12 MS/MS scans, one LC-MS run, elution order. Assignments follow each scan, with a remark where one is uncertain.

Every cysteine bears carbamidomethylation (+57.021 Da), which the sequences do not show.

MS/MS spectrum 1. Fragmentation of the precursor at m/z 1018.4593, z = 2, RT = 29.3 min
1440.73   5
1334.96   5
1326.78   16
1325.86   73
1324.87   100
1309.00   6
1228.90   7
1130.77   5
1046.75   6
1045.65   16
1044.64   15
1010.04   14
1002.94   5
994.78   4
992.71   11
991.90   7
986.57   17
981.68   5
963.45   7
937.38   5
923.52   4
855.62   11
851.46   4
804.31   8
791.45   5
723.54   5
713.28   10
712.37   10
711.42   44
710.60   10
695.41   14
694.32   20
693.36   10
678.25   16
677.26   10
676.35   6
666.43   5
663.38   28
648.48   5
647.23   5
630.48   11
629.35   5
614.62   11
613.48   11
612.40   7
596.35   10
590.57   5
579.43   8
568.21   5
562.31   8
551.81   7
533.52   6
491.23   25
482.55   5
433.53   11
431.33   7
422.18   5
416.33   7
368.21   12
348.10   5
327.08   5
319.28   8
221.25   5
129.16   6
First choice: GYM[Oxidation]NNDPPPELNDEASKK selected as M+1, 0.95
Peaks accounted for: y1-H2O (129.16); b2 (221.25); b3 (368.21); y4-NH3 (416.33); y4 (433.53); b4 (482.55); y5 (562.31); b5-NH3 (579.43); b5 (596.35); y11(2+) (614.62); y6 (677.26); b6-H2O (693.36); b6-NH3 (694.32); b6 (711.42); b6 iso1 (712.37); y10 (1130.77); y12 (1324.87); y12 iso1 (1325.86)

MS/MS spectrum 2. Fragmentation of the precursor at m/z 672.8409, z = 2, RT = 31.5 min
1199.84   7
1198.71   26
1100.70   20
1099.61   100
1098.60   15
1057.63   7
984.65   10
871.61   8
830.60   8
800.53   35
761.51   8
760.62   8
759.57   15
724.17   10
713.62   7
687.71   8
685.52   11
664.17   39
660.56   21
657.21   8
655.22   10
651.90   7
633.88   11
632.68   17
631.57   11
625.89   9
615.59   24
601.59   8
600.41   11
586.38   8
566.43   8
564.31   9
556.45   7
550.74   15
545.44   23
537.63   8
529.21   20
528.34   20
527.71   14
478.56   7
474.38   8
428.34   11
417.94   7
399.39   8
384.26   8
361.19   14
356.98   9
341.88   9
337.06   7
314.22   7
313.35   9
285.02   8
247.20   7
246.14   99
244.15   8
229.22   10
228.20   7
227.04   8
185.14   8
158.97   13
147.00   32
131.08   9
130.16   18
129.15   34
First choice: DEQGRVN[Deamidated]ALDVK, 0.98
Peaks accounted for: y1-H2O (129.15); y1 (147.00); b2-H2O (227.04); y2-NH3 (229.22); y2 (246.14); y3 (361.19); y4 (474.38); y5-NH3 (528.34); y5 (545.44); b5 (586.38); y11(2+) (615.59); y6 (660.56); parent-H2O(2+) (664.17); b6 (685.52); y7 (759.57); y7 iso1 (760.62); b7 (800.53); b8 (871.61); b9 (984.65); b10 (1099.61); b11 (1198.71); b11 iso1 (1199.84)

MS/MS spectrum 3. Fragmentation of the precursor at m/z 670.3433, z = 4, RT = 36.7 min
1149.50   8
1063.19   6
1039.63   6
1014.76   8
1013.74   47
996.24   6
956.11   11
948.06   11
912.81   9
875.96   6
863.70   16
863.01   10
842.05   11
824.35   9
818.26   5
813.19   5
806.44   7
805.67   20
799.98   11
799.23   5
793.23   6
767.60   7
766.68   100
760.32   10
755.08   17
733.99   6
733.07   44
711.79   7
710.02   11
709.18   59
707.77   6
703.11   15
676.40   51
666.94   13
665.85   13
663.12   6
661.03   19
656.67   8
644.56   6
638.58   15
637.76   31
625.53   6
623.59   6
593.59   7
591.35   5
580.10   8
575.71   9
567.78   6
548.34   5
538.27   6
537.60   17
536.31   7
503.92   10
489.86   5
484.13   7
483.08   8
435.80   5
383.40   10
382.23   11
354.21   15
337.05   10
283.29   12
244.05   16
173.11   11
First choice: GPQVTAVN[Deamidated]SVDTSTAEAAPPRREAPR, 0.80; another sequence or form, 0.20
Peaks accounted for: b3 (283.29); a4 (354.21); b4 (382.23); b5 (483.08); y8(2+) (489.86); y14(3+) (503.92); b6-H2O (536.31); y15(3+) (537.60); y16(3+) (575.71); y18(3+) (637.76); y12(2+) (661.03); parent-H2O(4+) (665.85); y19(3+) (676.40); y20(3+) (709.18); y21(3+) (733.07); y14(2+) (755.08); y22(3+) (766.68); y15(2+) (805.67); b18-H2O(2+) or y24(3+) (842.05); y16(2+) (863.01); y17(2+) (912.81); b20(2+) (948.06); y18(2+) (956.11); y19(2+) (1013.74); y20(2+) (1063.19); y22(2+) (1149.50)

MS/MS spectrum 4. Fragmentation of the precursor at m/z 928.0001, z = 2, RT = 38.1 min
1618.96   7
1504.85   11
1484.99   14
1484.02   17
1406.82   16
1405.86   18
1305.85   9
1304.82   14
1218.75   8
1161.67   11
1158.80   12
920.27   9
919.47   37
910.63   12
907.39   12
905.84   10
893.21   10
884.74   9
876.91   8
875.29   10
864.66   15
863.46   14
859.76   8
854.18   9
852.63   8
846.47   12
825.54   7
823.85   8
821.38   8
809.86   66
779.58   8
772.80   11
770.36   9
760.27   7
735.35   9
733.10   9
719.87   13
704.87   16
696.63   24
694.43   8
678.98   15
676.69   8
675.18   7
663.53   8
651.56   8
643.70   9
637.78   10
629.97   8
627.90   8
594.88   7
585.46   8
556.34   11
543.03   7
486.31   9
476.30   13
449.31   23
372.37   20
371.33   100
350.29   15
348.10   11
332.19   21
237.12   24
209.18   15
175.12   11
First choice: HVLVTSGPTHEPIDPVR selected as M+1, 0.99
Peaks accounted for: y1 (175.12); a2 (209.18); b2 (237.12); b3-H2O (332.19); b3 (350.29); y3 (371.33); y3 iso1 (372.37); b4 (449.31); y4 (486.31); b7 (694.43); y6 (696.63); y15(2+) (809.86); y7 (825.54); a9 (864.66); parent-NH3(2+) (919.47); b11 (1158.80); y12 (1304.82); y12 iso1 (1305.85); y13 (1405.86); y13 iso1 (1406.82); b14 (1484.02); b14 iso1 (1484.99); y14 (1504.85)

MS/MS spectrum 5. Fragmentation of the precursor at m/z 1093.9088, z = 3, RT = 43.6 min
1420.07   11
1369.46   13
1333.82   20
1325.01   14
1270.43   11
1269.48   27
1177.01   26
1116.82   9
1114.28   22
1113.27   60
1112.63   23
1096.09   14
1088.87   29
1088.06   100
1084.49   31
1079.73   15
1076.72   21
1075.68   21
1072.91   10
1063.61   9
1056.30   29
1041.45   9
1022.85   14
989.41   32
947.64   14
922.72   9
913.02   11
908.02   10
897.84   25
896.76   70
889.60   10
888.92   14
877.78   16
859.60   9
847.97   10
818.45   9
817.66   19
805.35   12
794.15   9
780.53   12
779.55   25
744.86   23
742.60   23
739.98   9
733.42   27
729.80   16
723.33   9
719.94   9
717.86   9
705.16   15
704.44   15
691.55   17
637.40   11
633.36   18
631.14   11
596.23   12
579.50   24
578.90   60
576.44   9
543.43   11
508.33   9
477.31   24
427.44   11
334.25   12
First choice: LTVQTAQGQKGPQVTAVN[Deamidated]SVDTSTAEAAPPRR, 0.65; another sequence or form, 0.35
Peaks accounted for: y6(2+) (334.25); y4-NH3 (508.33); b5 (543.43); y11(2+) (578.90); y5 (596.23); b7 or y22(3+) (742.60); y18(2+) (922.72); y29(3+) (989.41); y30(3+) (1022.85); y21(2+) (1084.49); parent-H2O(3+) (1088.06); b11 (1112.63); y22(2+) or b22(2+) (1113.27); y23(2+) (1177.01); y26(2+) or b27-H2O(2+) (1333.82); y27(2+) or b28-H2O(2+) (1369.46); y28(2+) (1420.07)

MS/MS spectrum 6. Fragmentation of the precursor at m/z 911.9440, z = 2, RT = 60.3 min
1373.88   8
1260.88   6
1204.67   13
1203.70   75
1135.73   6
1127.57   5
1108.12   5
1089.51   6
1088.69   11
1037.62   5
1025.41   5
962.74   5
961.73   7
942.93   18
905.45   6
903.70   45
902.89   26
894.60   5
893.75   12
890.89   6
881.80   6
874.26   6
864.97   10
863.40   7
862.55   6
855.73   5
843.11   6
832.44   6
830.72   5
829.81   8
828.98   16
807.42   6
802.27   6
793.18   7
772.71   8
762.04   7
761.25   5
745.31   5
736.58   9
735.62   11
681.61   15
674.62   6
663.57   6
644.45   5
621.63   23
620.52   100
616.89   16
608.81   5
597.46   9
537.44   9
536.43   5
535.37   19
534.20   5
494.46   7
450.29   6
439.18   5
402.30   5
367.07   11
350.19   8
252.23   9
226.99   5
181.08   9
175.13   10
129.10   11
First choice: MNSEERDIIN[Deamidated]GIFQR, 0.95
Peaks accounted for: y1 (175.13); y3 (450.29); y10(2+) (616.89); y5 (620.52); y5 iso1 (621.63); y11(2+) (681.61); y6 (735.62); b7 (862.55); parent-H2O(2+) (902.89); y8 (961.73); y8 iso1 (962.74); b9 (1088.69); b9 iso1 (1089.51); b10 (1203.70); b10 iso1 (1204.67); b12 (1373.88)

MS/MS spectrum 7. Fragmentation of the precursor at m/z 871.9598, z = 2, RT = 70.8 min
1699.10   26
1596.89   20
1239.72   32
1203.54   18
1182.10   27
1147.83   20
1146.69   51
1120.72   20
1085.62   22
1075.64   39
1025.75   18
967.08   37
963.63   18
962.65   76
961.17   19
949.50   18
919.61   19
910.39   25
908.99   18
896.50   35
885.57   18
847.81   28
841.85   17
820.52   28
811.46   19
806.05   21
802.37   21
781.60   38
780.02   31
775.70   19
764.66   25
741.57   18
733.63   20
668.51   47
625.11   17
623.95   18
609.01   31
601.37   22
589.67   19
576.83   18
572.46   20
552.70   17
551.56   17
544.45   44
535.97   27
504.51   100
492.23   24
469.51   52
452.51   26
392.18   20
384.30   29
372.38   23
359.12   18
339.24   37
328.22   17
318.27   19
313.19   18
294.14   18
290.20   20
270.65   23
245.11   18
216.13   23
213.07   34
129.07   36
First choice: KNIIQALN[Deamidated]DLDWGNK, 0.95
Peaks accounted for: y1-H2O (129.07); y3 (318.27); a3 (328.22); b3-NH3 (339.24); b4-NH3 (452.51); b4 (469.51); y4 (504.51); y5-H2O (601.37); b6 (668.51); b7-NH3 (764.66); b7 (781.60); b8 (896.50); y8 (962.65); y8 iso1 (963.63); y9 (1075.64); y10 (1146.69); y10 iso1 (1147.83); b11 (1239.72); b14 (1596.89)

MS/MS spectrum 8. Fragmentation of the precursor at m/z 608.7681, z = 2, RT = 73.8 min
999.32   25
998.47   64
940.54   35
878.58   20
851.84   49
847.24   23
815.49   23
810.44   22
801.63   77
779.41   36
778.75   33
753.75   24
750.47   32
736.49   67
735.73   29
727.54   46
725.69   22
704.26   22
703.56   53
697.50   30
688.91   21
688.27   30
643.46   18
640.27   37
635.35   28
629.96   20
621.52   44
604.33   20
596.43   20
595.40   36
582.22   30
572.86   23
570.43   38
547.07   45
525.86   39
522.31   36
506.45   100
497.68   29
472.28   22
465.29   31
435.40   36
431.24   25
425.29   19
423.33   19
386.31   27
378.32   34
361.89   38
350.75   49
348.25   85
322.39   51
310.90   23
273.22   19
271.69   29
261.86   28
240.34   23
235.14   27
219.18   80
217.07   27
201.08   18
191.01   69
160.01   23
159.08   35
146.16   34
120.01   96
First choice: MSFDDN[Deamidated]ALFR, 0.98
Peaks accounted for: b2 (219.18); y2 (322.39); b3-H2O (348.25); y3 (435.40); y4 (506.45); y5 (621.52); y6 (736.49); y8 (998.47); y8 iso1 (999.32)

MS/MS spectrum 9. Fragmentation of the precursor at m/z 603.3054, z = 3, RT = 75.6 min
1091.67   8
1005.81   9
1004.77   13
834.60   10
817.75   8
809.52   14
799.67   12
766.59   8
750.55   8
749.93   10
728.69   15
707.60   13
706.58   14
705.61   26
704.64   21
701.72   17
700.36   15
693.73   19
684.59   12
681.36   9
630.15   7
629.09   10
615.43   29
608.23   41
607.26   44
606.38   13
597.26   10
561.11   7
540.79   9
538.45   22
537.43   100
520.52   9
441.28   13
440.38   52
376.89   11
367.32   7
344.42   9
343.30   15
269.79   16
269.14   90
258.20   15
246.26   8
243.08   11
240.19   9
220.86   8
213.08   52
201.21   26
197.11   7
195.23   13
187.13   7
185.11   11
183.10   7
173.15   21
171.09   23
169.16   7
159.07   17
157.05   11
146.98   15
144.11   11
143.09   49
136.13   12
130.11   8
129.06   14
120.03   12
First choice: [Carbamyl]-HWAEGGAGAEALAQAVVK, 0.85; another sequence or form, 0.15
Peaks accounted for: y1-H2O (129.06); y1 (146.98); imm W (159.07); y3(2+) (173.15); y2 (246.26); b2 (367.32); b7(2+) (376.89); b9(2+) (440.38); b11(2+) (540.79); y6 (615.43); b6 (681.36); y7 (728.69); y8 (799.67); b8 (809.52)

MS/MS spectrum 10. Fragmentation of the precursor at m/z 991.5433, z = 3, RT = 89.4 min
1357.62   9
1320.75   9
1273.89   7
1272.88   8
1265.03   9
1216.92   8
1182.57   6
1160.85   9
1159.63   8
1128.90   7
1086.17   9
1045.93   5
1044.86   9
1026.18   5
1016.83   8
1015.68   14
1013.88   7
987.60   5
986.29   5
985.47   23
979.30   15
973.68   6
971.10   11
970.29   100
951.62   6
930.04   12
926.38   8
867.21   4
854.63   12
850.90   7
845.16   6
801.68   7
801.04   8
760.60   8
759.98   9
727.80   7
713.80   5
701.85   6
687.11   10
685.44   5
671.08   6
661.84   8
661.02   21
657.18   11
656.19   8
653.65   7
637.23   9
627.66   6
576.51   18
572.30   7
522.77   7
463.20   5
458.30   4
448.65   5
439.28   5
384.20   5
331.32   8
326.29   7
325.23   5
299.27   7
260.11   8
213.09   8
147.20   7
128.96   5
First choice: ALGGIKDM[Oxidation]GGVPDLLFVIDTNKEQLAIK selected as M+1, 0.75; ALGGIKDM[Oxidation]GGVPDLLFVIDTN[Deamidated]KEQLAIK, 0.25
Either deamidation, or the instrument picked a heavier isotope.
Peaks accounted for (first sequence): y1 (147.20); y2 (260.11); b4 (299.27); y3 (331.32); y5 (572.30); y11(2+) (637.23); b14(2+) (671.08); y13(2+) (759.98); b16(2+) or b23(3+) (801.04); y26(3+) (930.04); y17-H2O(2+) (970.29); y17(2+) (979.30); parent-H2O(3+) (985.47); a11 (987.60); b11 (1015.68); b11 iso1 (1016.83); y9 (1044.86); y9 iso1 (1045.93); y10 (1159.63); y22(2+) (1216.92); b24(2+) (1265.03); y11 (1272.88); y11 iso1 (1273.89)

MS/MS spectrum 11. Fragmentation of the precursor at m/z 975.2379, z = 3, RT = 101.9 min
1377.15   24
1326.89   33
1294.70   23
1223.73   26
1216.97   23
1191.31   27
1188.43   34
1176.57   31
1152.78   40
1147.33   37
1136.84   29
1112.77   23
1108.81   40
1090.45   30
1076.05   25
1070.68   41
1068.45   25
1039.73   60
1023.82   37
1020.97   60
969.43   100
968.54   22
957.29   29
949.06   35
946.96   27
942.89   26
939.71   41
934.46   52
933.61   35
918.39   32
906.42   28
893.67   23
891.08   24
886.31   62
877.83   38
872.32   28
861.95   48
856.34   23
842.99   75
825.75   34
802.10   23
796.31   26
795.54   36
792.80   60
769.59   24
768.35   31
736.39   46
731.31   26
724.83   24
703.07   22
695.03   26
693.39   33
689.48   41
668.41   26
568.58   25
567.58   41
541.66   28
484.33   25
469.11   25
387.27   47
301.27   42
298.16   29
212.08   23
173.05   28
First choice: none found

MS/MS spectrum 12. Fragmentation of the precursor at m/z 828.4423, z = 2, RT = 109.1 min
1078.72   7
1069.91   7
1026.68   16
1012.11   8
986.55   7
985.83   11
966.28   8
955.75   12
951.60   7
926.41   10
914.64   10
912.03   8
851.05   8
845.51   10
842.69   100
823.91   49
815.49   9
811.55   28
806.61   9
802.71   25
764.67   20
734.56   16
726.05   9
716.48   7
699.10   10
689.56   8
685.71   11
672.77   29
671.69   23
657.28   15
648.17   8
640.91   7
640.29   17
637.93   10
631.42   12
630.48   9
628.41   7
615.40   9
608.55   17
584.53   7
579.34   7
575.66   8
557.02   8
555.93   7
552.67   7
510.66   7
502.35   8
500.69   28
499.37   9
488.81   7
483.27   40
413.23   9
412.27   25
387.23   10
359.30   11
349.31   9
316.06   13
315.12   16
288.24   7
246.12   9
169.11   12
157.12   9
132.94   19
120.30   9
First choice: [Carbamyl]-GVDPAFALPGLDLATR, 0.40; another sequence or form, 0.60
Peaks accounted for: imm F (120.30); y1-H2O (157.12); b3 (315.12); b4 (412.27); b4 iso1 (413.23); b5 (483.27); b6 (630.48); y13(2+) (671.69); y8 (842.69); y9 (955.75); y10 (1026.68)

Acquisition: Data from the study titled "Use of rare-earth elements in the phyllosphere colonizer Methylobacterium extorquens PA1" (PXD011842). Source species: Methylorubrum extorquens PA1. Experimental condition: strain: PA1; material: bacterial cells. Digest: trypsin. The peptide ions were fragmented by HCD; the mass spectrometer was Orbitrap Fusion. Low-resolution MS/MS; allow 0.5 m/z on fragment masses.